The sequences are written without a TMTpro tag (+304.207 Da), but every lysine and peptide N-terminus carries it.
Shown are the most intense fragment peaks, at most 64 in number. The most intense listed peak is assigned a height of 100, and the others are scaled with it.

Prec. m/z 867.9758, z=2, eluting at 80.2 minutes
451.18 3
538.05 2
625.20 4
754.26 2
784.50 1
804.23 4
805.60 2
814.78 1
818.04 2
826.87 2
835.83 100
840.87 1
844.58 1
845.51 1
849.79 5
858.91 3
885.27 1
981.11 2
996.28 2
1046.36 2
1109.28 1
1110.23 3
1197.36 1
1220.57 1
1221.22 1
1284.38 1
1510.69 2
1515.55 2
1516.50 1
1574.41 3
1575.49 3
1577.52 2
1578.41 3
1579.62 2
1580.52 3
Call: SM(ox)SLELESSK (0.70)
Observed mass: 1733.937 Da
Peaks accounted for: [(451.18, "y1+"), (625.20, "y3+"), (754.26, "y4+"), (858.91, "precursor-H2O++"), (996.28, "y6+"), (1110.23, "b7+"), (1197.36, "b8+"), (1284.38, "b9+")]

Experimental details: Source organism: Bacillus phage SPO1. Experimental condition: material: phage-infected cell lysate; extract: soluble protein after heat treatment (PISA); multiplexed conditions: buffer control, 3′3′-cGAMP 200 µM, 3′3′-cGG 200 µM; heat gradient 48–58 °C. The protease here was trypsin. Mass spectrometer Orbitrap Eclipse, fragmentation CID. Expect fragment mass errors of up to 0.5 m/z.